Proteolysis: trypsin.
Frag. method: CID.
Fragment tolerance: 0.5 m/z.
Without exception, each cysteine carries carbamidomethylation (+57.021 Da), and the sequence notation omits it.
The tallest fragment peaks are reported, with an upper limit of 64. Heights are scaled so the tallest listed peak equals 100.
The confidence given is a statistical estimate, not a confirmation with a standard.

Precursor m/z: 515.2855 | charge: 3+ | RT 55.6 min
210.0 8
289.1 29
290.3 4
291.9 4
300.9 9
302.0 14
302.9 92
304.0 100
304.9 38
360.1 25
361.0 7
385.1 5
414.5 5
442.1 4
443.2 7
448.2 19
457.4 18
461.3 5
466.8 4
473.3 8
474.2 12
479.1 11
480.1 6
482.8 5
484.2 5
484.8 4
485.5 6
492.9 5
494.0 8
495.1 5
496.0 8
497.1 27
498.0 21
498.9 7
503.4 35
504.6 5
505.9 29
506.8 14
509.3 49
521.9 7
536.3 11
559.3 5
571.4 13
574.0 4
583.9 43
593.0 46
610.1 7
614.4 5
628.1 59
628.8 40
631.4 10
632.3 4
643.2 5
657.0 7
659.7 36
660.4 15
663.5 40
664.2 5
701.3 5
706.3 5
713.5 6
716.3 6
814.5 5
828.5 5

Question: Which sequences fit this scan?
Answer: VTALVNDTVGTLAGGR
Reliability: 99%
Close rivals: n/a

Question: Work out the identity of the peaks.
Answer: y3 (289.1); y4 (360.1); y4 13C (361.0); b4 (385.1); b9-H2O++ (448.2); b9++ (457.4); y5 (473.3); y10++ (474.2); b5 (484.2); precursor-H2O+++ (509.3); b11++ (536.3); y12-H2O++ (571.4); b12-H2O++ (583.9); b12++ (593.0); b13++ (628.8); y7 (631.4); y7 13C (632.3); b8 (814.5)

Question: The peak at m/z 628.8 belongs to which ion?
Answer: The peak at m/z 628.8 is b13++: the first 13 residues (VTALVNDTVGTLA), charge 2+.

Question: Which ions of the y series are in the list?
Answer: y3, y4, y5, y7 and y10.

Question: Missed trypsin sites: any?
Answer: No missed sites.